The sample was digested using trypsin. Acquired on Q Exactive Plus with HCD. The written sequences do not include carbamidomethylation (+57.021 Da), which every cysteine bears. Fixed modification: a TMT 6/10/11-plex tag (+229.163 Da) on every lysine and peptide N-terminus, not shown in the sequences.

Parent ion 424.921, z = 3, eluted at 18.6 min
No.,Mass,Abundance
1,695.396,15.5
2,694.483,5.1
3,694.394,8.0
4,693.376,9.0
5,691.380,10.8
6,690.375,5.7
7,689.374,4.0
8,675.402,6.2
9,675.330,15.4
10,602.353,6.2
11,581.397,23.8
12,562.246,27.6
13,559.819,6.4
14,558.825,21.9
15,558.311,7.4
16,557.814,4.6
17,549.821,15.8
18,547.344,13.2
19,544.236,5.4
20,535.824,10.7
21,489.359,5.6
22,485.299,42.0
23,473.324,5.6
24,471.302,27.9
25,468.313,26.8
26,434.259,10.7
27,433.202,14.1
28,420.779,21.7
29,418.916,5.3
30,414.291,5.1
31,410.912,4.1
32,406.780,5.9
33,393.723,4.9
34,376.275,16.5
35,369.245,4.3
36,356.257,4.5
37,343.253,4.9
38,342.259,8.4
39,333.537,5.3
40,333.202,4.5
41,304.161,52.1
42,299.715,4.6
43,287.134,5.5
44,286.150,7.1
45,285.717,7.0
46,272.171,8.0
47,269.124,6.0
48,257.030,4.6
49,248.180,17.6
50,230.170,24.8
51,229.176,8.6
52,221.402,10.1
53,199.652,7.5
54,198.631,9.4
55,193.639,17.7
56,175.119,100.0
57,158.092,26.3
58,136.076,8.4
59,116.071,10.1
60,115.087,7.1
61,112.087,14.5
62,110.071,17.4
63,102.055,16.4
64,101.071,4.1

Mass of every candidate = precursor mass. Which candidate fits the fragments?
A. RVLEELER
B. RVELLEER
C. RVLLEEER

C = RVLLEEER.

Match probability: 99%
Annotation: y1 (175.12) | y2 (304.16) | y3 (433.20) | y4 (562.25) | y5 (675.33) | b1^2 (193.64) | b3^2 (299.72) | b4^2 (356.26) | b5^2 (420.78) | b6^2 (485.30) | b7^2 (549.82) | y1-NH3 (158.09) | y2-H2O (286.15) | y2-NH3 (287.13) | y4-H2O (544.24) | b2-NH3 (468.31) | b3-NH3 (581.40) | b4-NH3 (694.48) | prec-H2O^3 (418.92) | E immonium (102.06) | R-NH3 immonium (112.09) | intact tag (230.17)